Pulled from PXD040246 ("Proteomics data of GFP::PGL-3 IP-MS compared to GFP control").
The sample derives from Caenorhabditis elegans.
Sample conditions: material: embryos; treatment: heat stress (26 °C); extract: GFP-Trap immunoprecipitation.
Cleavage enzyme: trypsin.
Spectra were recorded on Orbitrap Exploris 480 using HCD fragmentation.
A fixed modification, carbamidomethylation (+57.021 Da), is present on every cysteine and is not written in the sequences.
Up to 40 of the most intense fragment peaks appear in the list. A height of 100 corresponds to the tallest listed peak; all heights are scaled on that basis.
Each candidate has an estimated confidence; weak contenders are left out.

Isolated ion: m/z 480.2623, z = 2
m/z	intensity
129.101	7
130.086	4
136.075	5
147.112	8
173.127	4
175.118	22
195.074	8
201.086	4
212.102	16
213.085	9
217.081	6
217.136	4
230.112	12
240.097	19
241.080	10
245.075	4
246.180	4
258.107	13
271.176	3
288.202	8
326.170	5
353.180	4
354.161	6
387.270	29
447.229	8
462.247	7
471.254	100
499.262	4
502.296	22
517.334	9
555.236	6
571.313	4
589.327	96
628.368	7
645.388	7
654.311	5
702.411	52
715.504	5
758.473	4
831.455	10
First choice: QEISDVIR
Estimated probability: 99%
Other contenders: -
Chemical formula: C40H70N12O15; Theoretical neutral mass: 958.5084 Da; Matched intensity: 76%; Protein's organism: Caenorhabditis elegans; Residues whose order the peaks leave open: none
Interpreted peaks: 175.118 (y1), 288.202 (y2), 387.270 (y3), 502.296 (y4), 589.327 (y5), 702.411 (y6), 831.455 (y7), 258.107 (b2), 271.176 (y2-NH3), 571.313 (y5-H2O), 240.097 (b2-H2O), 241.080 (b2-NH3), 353.180 (b3-H2O), 354.161 (b3-NH3), 555.236 (b5-H2O), 654.311 (b6-H2O), 230.112 (a2), 471.254 (prec-H2O^2)